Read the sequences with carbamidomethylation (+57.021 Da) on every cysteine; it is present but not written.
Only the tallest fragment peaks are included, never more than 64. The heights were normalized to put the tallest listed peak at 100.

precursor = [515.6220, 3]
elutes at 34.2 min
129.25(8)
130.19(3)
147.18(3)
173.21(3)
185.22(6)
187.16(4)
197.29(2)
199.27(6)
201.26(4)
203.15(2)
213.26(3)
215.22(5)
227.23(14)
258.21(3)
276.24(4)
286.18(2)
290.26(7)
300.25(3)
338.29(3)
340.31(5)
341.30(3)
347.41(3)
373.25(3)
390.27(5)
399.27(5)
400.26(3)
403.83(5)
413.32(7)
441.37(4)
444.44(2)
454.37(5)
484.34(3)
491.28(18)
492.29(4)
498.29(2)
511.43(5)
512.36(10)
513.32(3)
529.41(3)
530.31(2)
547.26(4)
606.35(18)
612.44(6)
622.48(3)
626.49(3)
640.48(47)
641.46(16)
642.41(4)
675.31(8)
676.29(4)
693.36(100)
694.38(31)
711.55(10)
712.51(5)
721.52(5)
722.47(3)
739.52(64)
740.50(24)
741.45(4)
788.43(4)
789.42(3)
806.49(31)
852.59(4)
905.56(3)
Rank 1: KVLLGEVISDTNEK 0.60; alternatively other 0.40
Ions assigned: none made

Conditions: Method used for fragmentation: HCD. Source: synthetic peptides.